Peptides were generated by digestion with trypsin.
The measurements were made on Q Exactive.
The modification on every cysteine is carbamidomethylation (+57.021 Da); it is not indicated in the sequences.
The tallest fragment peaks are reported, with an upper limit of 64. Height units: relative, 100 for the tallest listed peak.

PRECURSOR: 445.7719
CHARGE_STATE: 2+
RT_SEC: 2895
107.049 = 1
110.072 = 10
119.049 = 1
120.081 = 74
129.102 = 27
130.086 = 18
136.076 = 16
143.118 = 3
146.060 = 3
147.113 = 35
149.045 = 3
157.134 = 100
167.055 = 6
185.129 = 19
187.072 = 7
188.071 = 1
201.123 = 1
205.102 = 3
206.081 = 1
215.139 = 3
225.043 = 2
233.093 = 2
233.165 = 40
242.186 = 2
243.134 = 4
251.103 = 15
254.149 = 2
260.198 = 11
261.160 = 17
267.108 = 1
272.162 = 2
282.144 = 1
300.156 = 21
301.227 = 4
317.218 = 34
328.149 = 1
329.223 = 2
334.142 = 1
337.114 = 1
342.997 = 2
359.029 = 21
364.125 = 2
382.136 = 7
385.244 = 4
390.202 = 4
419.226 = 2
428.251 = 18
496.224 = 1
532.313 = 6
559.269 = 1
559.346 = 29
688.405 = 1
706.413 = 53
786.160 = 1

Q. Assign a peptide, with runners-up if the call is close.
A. ALFIEGLK
Chance of being right: 95%

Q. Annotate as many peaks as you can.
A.
157.13 → a2
120.08 → imm(F)
706.41 → y6
233.17 → LF-CO internal
147.11 → y1
317.22 → y3
559.35 → y5
129.10 → y1-H2O
300.16 → IEG internal
185.13 → b2
130.09 → y1-NH3
428.25 → y4-H2O
261.16 → LF internal
260.20 → y2
187.07 → EG internal
243.13 → IE internal
390.20 → FIE internal
215.14 → IE-CO internal
242.19 → y2-H2O
688.41 → y6-H2O
282.14 → IEG-H2O internal

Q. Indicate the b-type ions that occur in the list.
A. b2.

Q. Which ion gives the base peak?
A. Ion: a2. m/z: 157.134. Corresponds to the first 2 residues (AL), charge 1+, minus CO.